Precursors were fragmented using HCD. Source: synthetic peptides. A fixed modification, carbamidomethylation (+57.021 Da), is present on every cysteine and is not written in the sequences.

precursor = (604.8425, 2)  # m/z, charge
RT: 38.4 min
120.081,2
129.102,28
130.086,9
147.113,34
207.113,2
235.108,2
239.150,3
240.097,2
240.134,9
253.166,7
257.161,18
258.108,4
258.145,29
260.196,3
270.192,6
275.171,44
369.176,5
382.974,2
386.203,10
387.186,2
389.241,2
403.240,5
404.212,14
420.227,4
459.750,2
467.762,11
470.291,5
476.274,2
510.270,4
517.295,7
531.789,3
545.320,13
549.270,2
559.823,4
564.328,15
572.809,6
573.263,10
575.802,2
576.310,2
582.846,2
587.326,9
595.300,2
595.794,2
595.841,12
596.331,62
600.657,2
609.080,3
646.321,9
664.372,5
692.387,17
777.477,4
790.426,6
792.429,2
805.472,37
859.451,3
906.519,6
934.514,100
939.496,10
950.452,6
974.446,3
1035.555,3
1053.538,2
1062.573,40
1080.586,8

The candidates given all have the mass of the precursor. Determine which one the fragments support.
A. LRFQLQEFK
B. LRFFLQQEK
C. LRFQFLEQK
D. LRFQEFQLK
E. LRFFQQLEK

Answer: C
b and y ions matched: 8 for A, 10 for B, 16 for C, 9 for D and 10 for E.

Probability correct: 99%
Annotated peaks:
y1 +K 147.11
y2 +Q 275.17
y3 +E 404.21
y4 +L 517.30
y5 +F 664.37
y6 +Q 792.43
y7 +F 939.50
b2 +LR 270.19
b4 +FQ 545.32
b5 +F 692.39
b6 +L 805.47
b6²⁺ 403.24
b7 +E 934.51
b7²⁺ 467.76
b8 +Q 1062.57
b8²⁺ 531.79
y1-H2O 129.10
y1-NH3 130.09
y2-H2O 257.16
y2-NH3 258.15
y3-H2O 386.20
y3-NH3 387.19
b2-NH3 253.17
a6 777.48
a7 906.52
p-H2O²⁺ 595.84
p-NH3²⁺ 596.33
internal-EQ-H2O 240.10
internal-EQ 258.11
imm. F 120.08